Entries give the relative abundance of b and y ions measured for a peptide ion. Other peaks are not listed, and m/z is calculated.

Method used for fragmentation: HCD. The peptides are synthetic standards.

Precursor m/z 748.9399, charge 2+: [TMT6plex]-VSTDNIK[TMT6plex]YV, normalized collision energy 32
329.239 63 b1
416.271 18 b2
517.318 7 b3
608.869 100 b7(2+)
632.345 70 b4
638.407 41 y3
690.400 84 b8(2+)
746.388 21 b5
751.492 9 y4
859.472 23 b6
865.534 45 y5
980.561 11 y6
1081.609 11 y7
1168.641 44 y8

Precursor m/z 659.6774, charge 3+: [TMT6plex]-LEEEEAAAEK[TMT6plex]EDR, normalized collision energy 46
175.119 100 y1
290.146 37 y2
343.254 33 b1
388.727 5 y4(2+)
419.188 5 y3
472.297 41 b2
488.767 2 y6(2+)
524.285 2 y7(2+)
559.804 4 y8(2+)
601.339 40 b3
624.325 2 y9(2+)
730.382 40 b4
776.446 4 y4
859.425 30 b5
901.957 2 b12(2+)
905.489 2 y5
930.462 15 b6
976.526 4 y6
1001.499 8 b7
1047.563 4 y7
1072.536 3 b8
1118.600 3 y8
1201.579 3 b9
1247.643 2 y9
1376.686 2 y10

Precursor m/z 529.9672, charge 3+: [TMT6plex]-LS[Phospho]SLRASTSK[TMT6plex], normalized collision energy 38
282.681 5 y3(2+)
343.254 51 b1
376.276 66 y1
433.739 26 b5(2+)
439.766 34 y6(2+)
463.308 100 y2
496.309 27 y7(2+)
512.773 4 b7(2+)
539.825 95 y8(2+)
564.355 59 y3
651.387 62 y4
722.425 66 y5

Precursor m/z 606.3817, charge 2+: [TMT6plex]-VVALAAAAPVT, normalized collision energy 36
120.066 2 y1
219.134 10 y2
316.187 73 y3
329.239 17 b1
387.224 7 y4
428.307 20 b2
499.344 39 b3
612.428 62 b4
683.465 100 b5
754.502 94 b6
825.540 86 b7
896.577 51 b8

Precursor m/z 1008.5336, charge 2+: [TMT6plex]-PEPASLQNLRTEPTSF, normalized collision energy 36
166.086 2 y1
253.118 4 y2
327.223 3 b1
354.166 2 y3
451.219 18 y4
456.266 100 b2
553.318 4 b3
580.261 1 y5
624.355 12 b4
668.383 13 b10(2+)
711.387 15 b5
718.907 5 b11(2+)
780.904 1 y14(2+)
783.428 45 b12(2+)
824.472 13 b6
831.954 3 b13(2+)
837.410 5 y7
882.478 6 b14(2+)
925.994 10 b15(2+)
950.494 7 y8
952.530 16 b7
1064.537 7 y9
1066.573 14 b8
1179.657 9 b9
1192.596 8 y10
1305.680 8 y11
1392.712 12 y12
1463.749 6 y13
1560.802 76 y14
1565.849 2 b12
1689.844 6 y15

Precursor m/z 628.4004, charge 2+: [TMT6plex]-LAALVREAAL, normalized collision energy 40
132.102 10 y1
203.139 14 y2
343.254 42 b1
414.291 28 b2
427.295 30 b6(2+)
485.328 61 b3
491.816 16 b7(2+)
527.335 13 b8(2+)
559.320 10 y5
562.853 8 b9(2+)
598.413 100 b4
658.388 9 y6
697.481 40 b5
771.472 8 y7
842.509 19 y8
913.547 62 y9

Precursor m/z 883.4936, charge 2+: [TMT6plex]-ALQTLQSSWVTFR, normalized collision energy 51
175.119 40 y1
301.207 100 b1
322.187 10 y2
398.211 3 y6(2+)
414.291 47 b2
423.235 5 y3
522.303 3 y4
542.350 50 b3
643.398 34 b4
708.383 2 y5
756.482 8 b5
795.415 1 y6
882.447 1 y7
884.540 5 b6
971.572 1 b7

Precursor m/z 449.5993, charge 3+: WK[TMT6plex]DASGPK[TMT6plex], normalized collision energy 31
237.168 87 y2(2+)
265.679 19 y3(2+)
272.676 3 b2(2+)
309.195 5 y4(2+)
330.189 48 b3(2+)
344.713 2 y5(2+)
365.708 4 b4(2+)
376.276 86 y1
409.224 4 b5(2+)
437.735 4 b6(2+)
473.328 100 y2
530.350 90 y3
544.344 31 b2
580.856 19 y7(2+)
617.382 98 y4
659.371 39 b3
730.409 12 b4
803.446 9 y6
817.441 10 b5
874.462 9 b6

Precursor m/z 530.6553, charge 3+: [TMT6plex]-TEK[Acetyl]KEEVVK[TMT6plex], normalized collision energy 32
238.176 1 y2(2+)
376.276 56 y1
379.734 38 b4(2+)
444.255 21 b5(2+)
475.344 100 y2
508.777 28 b6(2+)
558.311 11 b7(2+)
574.413 59 y3
703.455 23 y4
758.461 5 b4
832.498 14 y5
887.504 2 b5
1016.546 2 b6

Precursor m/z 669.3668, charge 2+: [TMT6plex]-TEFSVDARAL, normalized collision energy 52
132.102 24 y1
203.139 27 y2
331.218 42 b1
359.240 8 y3
430.277 100 y4
460.260 91 b2
607.329 45 b3
694.361 43 b4
793.429 6 b5
878.473 4 y8
908.456 19 b6

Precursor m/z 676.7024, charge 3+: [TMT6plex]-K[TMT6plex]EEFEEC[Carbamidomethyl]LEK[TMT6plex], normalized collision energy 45
294.218 16 b1(2+)
358.739 51 b2(2+)
376.276 94 y1
423.260 100 b3(2+)
496.794 28 b4(2+)
505.318 71 y2
561.316 56 b5(2+)
587.428 21 b1
618.402 30 y3
625.837 38 b6(2+)
705.852 15 b7(2+)
716.471 15 b2
762.394 1 b8(2+)
778.433 21 y4
826.916 1 b9(2+)
845.513 21 b3
907.476 12 y5
992.582 9 b4
1036.518 6 y6
1121.624 14 b5
1183.587 4 y7
1250.667 10 b6
1312.629 2 y8
1410.698 2 b7
1441.672 2 y9

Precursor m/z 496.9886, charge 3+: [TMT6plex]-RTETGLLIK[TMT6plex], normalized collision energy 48
193.639 8 b1(2+)
244.163 3 b2(2+)
308.684 13 b3(2+)
359.208 7 b4(2+)
376.276 100 y1
386.271 9 b1
387.719 37 b5(2+)
444.261 15 b6(2+)
487.319 6 b2
489.360 59 y2
500.803 4 b7(2+)
602.444 16 y3
616.362 5 b3
715.528 1 y4
717.409 3 b4
772.549 1 y5
774.431 21 b5
887.515 12 b6
1000.599 3 b7

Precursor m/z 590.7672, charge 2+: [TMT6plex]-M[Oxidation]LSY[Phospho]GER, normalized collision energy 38
175.119 100 y1
304.162 5 y2
361.183 6 y3
377.206 12 b1
490.290 7 b2
577.322 8 b3
604.213 16 y4
691.245 18 y5
804.329 24 y6
820.351 2 b4
877.373 3 b5
1006.415 7 b6